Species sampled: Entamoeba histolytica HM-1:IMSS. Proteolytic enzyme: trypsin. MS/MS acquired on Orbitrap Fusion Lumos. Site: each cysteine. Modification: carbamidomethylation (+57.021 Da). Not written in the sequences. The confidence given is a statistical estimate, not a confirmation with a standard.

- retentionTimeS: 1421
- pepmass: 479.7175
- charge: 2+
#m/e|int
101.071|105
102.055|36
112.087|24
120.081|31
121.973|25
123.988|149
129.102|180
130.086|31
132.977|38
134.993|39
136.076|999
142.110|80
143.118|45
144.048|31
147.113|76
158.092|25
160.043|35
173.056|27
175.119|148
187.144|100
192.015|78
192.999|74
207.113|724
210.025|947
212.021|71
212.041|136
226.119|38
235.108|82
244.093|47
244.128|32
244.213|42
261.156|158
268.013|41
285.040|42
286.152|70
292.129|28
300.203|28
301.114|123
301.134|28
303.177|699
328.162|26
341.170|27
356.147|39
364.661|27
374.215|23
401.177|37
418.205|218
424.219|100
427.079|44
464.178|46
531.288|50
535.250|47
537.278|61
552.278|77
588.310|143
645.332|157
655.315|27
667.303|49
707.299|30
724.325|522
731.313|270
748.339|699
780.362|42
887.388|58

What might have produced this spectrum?
AYGDQYNK 0.99

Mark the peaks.
101.07 immonium Q, 129.10 y1-H2O, 130.09 y1-NH3, 136.08 immonium Y, 147.11 y1, 207.11 a2, 235.11 b2, 244.13 y2-NH3, 261.16 y2, 292.13 b3, 301.11 internal GDQ, 424.22 y3, 464.18 internal YGDQ, 535.25 y4-NH3, 552.28 y4, 667.30 y5, 707.30 y6-NH3, 724.33 y6, 887.39 y7

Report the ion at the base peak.
For m/z 136.076, the assignment is immonium Y: the immonium ion of tyrosine.